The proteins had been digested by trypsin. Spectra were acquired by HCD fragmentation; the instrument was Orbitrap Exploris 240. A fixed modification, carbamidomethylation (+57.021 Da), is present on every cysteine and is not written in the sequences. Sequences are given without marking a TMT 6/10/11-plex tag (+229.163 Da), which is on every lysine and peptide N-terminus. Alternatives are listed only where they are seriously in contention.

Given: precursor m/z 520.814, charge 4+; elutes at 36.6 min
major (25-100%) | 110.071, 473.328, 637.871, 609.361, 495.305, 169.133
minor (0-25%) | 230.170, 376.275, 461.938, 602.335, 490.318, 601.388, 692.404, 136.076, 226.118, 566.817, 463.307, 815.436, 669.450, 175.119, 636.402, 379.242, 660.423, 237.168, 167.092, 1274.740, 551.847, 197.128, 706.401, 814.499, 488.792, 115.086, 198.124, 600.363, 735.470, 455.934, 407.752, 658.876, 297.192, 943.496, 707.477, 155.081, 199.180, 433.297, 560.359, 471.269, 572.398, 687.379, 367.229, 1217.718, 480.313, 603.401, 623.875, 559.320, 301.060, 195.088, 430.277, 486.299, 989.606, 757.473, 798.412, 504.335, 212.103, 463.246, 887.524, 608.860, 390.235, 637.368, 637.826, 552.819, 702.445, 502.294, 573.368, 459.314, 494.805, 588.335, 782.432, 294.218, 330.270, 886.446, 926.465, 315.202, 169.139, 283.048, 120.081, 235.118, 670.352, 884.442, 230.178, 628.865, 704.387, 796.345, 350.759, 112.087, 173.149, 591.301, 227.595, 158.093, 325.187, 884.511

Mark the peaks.
376.28 → y1 +K
473.33 → y2 +P
237.17 → y2(2+)
572.40 → y3 +V
669.45 → y4 +P
294.22 → b1(2+) +K
350.76 → b2(2+) +I
989.61 → b5 +SSD
495.31 → b5(2+)
551.85 → b6(2+) +L
1217.72 → b7 +D
609.36 → b7(2+)
1274.74 → b8 +G
637.87 → b8(2+)
706.40 → b9(2+) +H
471.27 → b9(3+)
486.30 → b5-H2O(2+)
628.87 → b8-H2O(2+)
167.09 → internal-GH-CO
169.13 → internal-PV-CO
195.09 → internal-GH
197.13 → internal-PV
235.12 → internal-HP
110.07 → imm H
230.17 → cleaved tag

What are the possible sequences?
KISSDLDGHPVPK, probability 99%